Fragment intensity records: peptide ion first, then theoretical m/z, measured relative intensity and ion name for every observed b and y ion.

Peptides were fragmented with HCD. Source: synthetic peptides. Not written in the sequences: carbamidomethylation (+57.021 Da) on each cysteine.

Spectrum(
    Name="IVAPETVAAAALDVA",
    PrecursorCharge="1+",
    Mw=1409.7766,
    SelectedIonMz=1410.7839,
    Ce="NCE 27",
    peak_mz=np.array([611.340, 710.408, 781.445, 852.483, 923.520, 994.557, 1107.641, 1127.594, 1222.668, 1321.736]),
    ab=np.array([28, 54, 60, 82, 100, 94, 24, 15, 46, 20]),
    label=["b6", "b7", "b8", "b9", "b10", "b11", "b12", "y12", "b13", "b14"]
)

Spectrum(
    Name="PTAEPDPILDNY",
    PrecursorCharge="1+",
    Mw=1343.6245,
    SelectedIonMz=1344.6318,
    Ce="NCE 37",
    peak_mz=np.array([182.081, 199.108, 270.145, 296.124, 399.187, 411.151, 496.240, 611.267, 708.320, 734.372, 821.404, 946.452]),
    ab=np.array([2, 44, 54, 14, 100, 4, 15, 38, 7, 17, 3, 3]),
    label=["y1", "b2", "b3", "y2", "b4", "y3", "b5", "b6", "b7", "y6", "b8", "y8"]
)

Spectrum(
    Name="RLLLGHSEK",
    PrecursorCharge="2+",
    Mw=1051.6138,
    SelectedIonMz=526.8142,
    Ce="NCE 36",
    peak_mz=np.array([147.113, 276.155, 345.724, 363.187, 383.277, 389.240, 453.761, 496.361, 553.382, 557.268, 670.352, 690.441, 777.473, 906.516]),
    ab=np.array([94, 34, 52, 38, 7, 52, 38, 16, 100, 4, 5, 55, 13, 19]),
    label=["y1", "y2", "b6(2+)", "y3", "b3", "b7(2+)", "b8(2+)", "b4", "b5", "y5", "y6", "b6", "b7", "b8"]
)

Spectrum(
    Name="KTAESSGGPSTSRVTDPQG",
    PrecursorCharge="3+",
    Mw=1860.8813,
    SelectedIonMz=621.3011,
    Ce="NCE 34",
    peak_mz=np.array([204.098, 230.150, 301.151, 301.187, 331.161, 359.672, 408.198, 416.178, 430.230, 451.714, 517.262, 604.294, 623.805, 661.315, 673.339, 718.337, 723.863, 781.376, 829.903, 859.427, 902.421, 960.474, 1047.506, 1246.602]),
    ab=np.array([3, 3, 14, 1, 1, 1, 1, 2, 3, 1, 2, 2, 6, 4, 5, 14, 10, 100, 6, 1, 2, 1, 1, 1]),
    label=["y2", "b2", "y3", "b3", "b7(2+)", "b8(2+)", "b9(2+)", "y4", "b4", "b10(2+)", "b5", "b6", "b13(2+)", "b7", "b14(2+)", "b8", "b15(2+)", "b16(2+)", "b17(2+)", "y8", "b10", "y9", "y10", "b13"]
)

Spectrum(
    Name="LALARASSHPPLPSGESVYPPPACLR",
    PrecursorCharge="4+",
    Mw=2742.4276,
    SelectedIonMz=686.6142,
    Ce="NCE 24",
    peak_mz=np.array([175.119, 185.128, 308.665, 357.192, 405.718, 487.250, 519.271, 528.955, 557.965, 607.854, 616.324, 645.343, 673.332, 677.693, 687.679, 699.896, 713.376, 728.407, 792.928, 810.429, 836.444, 885.979, 907.511, 967.510, 973.492, 1214.700]),
    ab=np.array([1, 1, 2, 16, 100, 14, 1, 1, 4, 5, 9, 1, 1, 1, 2, 2, 30, 2, 9, 75, 28, 72, 8, 55, 7, 2]),
    label=["y1", "b2", "y5(2+)", "y6(2+)", "y7(2+)", "y8(2+)", "y4", "b16(3+)", "b17(3+)", "b12(2+)", "y5", "b19(3+)", "y12(2+)", "b20(3+)", "y19(3+)", "b14(2+)", "y6", "b15(2+)", "b16(2+)", "y7", "b17(2+)", "b18(2+)", "b9", "b19(2+)", "y8", "b12"]
)

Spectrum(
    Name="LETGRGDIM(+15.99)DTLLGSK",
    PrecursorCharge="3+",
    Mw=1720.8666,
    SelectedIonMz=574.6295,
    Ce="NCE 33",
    peak_mz=np.array([147.113, 234.145, 243.134, 291.166, 365.180, 404.250, 517.334, 557.304, 618.382, 661.343, 689.853, 729.353, 733.409, 740.377, 804.898, 842.437, 880.444]),
    ab=np.array([19, 11, 35, 30, 3, 21, 10, 3, 11, 2, 9, 17, 15, 100, 45, 10, 5]),
    label=["y1", "y2", "b2", "y3", "b7(2+)", "y4", "y5", "b5", "y6", "y12(2+)", "y13(2+)", "b7", "y7", "y14(2+)", "y15(2+)", "b8", "y8"]
)